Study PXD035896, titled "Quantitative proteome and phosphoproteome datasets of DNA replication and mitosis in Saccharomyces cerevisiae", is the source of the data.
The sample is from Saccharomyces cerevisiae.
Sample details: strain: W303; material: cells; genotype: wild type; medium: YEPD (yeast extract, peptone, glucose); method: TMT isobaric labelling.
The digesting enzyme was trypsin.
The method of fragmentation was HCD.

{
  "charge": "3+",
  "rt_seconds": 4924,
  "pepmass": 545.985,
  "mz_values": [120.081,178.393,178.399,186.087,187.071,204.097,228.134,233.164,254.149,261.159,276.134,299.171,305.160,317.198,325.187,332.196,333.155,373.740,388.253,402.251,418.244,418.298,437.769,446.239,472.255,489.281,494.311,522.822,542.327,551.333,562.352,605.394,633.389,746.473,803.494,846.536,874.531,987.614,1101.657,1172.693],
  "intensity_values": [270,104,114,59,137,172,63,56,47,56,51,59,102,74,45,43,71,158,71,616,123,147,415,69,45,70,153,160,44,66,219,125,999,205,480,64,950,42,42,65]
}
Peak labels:
- 204.097: y2
- 418.298: b1
- 562.352: b3
- 633.389: b4
- 746.473: b5
- 803.494: b6
- 874.531: b7
- 987.614: b8
- 1101.657: b10
- 1172.693: b11
- 186.087: y2-H2O
- 187.071: y2-NH3
- 299.171: y3-H2O
- 446.239: y4-H2O
- 605.394: a4
- 846.536: a7
- 228.134: internal IGG
- 233.164: internal FL-CO
- 261.159: internal FL
- 276.134: internal GAF
- 332.196: internal AFL
- 333.155: internal GGAF
- 120.081: imm(F)
What it could be:
#1 [TMTpro]-LSGALGAIGGAFLAN (prob. 0.99)
Chemical formula: C68[13C]7H123N17[15N]2O21; Theoretical neutral mass: 1634.9316 Da; Intensity explained: 65%; Backbone bonds with an ion: 10 of 14; Organism: Saccharomyces cerevisiae; Observed mass: 1634.933 Da; Cleavage: one end was not made by the enzyme